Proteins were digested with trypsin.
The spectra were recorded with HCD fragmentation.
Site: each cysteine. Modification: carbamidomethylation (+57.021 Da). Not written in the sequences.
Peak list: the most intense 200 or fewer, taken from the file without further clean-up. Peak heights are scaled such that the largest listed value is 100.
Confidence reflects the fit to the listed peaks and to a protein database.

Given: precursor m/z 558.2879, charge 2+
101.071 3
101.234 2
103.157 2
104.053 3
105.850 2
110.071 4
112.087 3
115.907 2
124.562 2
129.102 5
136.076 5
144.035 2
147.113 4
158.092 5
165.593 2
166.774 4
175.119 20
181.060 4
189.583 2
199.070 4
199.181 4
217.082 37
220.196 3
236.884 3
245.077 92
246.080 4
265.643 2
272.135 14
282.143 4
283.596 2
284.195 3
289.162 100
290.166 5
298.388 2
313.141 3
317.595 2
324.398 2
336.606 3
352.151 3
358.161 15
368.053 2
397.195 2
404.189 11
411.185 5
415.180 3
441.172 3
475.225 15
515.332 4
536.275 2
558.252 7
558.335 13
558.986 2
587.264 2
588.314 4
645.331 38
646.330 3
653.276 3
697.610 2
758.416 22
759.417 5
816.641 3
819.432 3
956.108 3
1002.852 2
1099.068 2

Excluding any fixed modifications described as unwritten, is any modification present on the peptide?
Yes, the following: deamidation on N8.

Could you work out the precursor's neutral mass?
That works out to 1114.561 Da: (m/z − 1.00728) × 2.

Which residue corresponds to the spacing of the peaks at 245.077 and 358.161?
gap=113.084; residue=leucine or isoleucine (L/I); residue mass=113.084

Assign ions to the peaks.
175.119 is y1 +R, 289.162 is y2 +N, 404.189 is y3 +N[Deamidated], 475.225 is y4 +A, 588.314 is y5 +I, 645.331 is y6 +G, 758.416 is y7 +L, 245.077 is b2 +DE, 358.161 is b3 +I, 158.092 is y1-NH3, 272.135 is y2-NH3, 217.082 is a2, 284.195 is ILG internal, 112.087 is immonium R-NH3, 246.080 is b2 13C, 290.166 is y2 13C, 646.330 is y6 13C, 759.417 is y7 13C

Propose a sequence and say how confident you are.
DEILGIAN[Deamidated]NR
Certainty: confident, 99%

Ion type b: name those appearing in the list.
b2 and b3.